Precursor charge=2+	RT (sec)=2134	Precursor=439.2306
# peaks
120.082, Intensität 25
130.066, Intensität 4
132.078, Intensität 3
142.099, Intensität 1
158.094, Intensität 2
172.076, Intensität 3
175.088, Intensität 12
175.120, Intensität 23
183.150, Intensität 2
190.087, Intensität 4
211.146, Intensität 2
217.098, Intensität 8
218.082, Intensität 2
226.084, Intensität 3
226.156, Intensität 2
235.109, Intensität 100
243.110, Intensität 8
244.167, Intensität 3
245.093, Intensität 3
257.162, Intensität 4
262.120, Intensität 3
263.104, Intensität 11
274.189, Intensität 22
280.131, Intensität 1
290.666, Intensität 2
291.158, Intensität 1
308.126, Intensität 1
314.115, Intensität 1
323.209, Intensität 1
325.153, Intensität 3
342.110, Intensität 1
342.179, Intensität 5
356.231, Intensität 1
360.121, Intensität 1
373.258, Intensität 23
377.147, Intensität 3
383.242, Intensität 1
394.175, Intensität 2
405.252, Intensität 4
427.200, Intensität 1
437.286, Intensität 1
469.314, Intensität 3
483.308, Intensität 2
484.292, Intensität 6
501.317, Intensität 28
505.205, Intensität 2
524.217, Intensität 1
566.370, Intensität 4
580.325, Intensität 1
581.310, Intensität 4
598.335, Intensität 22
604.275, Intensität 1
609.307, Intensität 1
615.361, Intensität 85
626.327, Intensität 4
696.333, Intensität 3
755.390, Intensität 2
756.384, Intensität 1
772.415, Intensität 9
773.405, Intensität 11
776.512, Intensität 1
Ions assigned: y_1 (175.120); y_2 (274.189); y_3 (373.258); y_4 (501.317); y_5 (615.361); b_2 (263.104); b_3 (377.147); b_4 (505.205); b_5 (604.275); y_1-NH3 (158.094); y_2-NH3 (257.162); y_3-NH3 (356.231); y_4-H2O (483.308); y_4-NH3 (484.292); y_5-NH3 (598.335); b_2-H2O (245.093); b_3-NH3 (360.121); a_2 (235.109); int NQ (243.110); int FN (262.120); int NQV (342.179); F immonium (120.082)
Putative peptide: DFNQVVR
How sure: firm
Chemical formula: C38H60N12O12
Share of listed intensity explained: 77%
Bond coverage: 5 of 6
Protein: Mitogen-activated protein kinase kinase kinase kinase 3 (MAP4K3, Q8IVH8)
Taxon: Homo sapiens

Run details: Sample species: Homo sapiens. Enzyme used for proteolysis: trypsin. MS/MS fragmentation: HCD.